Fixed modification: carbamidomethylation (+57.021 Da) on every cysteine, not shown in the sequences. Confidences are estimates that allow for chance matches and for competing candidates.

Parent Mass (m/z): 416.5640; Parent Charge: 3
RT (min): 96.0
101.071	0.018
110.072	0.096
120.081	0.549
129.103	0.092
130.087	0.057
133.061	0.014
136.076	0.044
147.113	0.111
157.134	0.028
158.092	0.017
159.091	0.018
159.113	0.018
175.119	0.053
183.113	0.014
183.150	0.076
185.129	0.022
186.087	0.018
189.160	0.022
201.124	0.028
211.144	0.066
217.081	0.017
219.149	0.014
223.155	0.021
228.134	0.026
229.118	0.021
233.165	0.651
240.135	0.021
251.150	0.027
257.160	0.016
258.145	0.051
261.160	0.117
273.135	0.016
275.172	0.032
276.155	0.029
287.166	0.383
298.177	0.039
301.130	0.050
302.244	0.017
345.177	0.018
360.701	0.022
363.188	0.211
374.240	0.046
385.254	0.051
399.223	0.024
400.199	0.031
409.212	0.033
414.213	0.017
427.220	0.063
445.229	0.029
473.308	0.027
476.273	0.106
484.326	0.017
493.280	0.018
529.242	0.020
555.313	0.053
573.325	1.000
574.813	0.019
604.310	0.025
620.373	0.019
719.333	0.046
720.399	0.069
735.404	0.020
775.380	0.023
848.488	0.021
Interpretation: VYHIDFVVQK
Reliability: very strong, 99%
Modified residues: none | Cleavages seen: 9 of 9 | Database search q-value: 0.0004
Ions assigned: 101.071 is immonium Q, 110.072 is immonium H, 120.081 is immonium F, 129.103 is y1-H2O, 130.087 is y1-NH3, 136.076 is immonium Y, 147.113 is y1, 257.160 is y2-H2O, 258.145 is y2-NH3, 275.172 is y2, 374.240 is y3, 400.199 is b3, 414.213 is int. YHI, 473.308 is y4, 493.280 is y8++, 529.242 is int. YHID, 574.813 is y9++, 620.373 is y5, 735.404 is y6, 775.380 is b6, 848.488 is y7

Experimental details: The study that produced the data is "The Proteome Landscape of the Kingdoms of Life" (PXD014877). The sample: organism: Gallus gallus; fraction: high-pH fraction 7. Enzyme: trypsin. Spectra from Q Exactive, fragmentation method HCD.